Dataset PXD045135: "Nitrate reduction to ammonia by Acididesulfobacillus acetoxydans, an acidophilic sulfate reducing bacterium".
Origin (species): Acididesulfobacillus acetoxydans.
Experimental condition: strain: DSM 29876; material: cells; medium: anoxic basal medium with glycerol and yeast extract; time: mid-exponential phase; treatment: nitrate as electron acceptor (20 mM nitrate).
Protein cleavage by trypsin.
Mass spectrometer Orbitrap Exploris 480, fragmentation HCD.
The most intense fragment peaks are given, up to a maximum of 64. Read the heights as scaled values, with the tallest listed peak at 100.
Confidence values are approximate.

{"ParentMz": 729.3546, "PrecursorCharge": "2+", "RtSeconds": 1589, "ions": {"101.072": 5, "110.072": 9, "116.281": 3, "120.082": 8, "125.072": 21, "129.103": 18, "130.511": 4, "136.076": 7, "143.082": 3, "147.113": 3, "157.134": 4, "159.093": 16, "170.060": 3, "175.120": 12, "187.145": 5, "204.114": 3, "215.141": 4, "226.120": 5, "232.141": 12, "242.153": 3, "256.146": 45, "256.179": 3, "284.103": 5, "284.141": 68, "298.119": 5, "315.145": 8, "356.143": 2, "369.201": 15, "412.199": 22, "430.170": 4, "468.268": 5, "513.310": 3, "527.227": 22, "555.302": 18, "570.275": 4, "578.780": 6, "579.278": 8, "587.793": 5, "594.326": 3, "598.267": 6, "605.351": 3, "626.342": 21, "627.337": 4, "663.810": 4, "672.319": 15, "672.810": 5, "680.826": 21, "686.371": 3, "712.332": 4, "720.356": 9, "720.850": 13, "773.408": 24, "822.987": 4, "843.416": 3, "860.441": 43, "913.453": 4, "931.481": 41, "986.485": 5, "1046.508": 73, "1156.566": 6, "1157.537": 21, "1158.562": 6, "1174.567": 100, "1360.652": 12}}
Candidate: PWQDASFASVHGR 99%
Modified residues: none | Formula: C65H92N20O19 | Calculated mass: 1456.6848 Da | Precursor error: +6.8 ppm | Matched intensity: 80% | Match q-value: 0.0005 | Protein's organism: Acididesulfobacillus acetoxydans | Stretches of unproven order: none
Peak annotations: 1174.57 (y11), 1046.51 (y10), 284.14 (b2), 256.15 (a2), 860.44 (y8), 931.48 (y9), 773.41 (y7), 412.20 (b3), 527.23 (b4), 626.34 (y6), 1157.54 (y11-17), 680.83 (y12^2), 555.30 (y5), 159.09 (imm. W), 369.20 (y3), 672.32 (y12-17^2), 1360.65 (y12), 232.14 (y2), 175.12 (y1), 110.07 (imm. H), 720.36 (prec-18^2), 315.15 (int WQ), 120.08 (imm. F), 579.28 (y11-17^2), 1156.57 (y11-18), 578.78 (y11-18^2), 598.27 (b5), 587.79 (y11^2), 468.27 (y4), 101.07 (imm. Q), 843.42 (y8-17)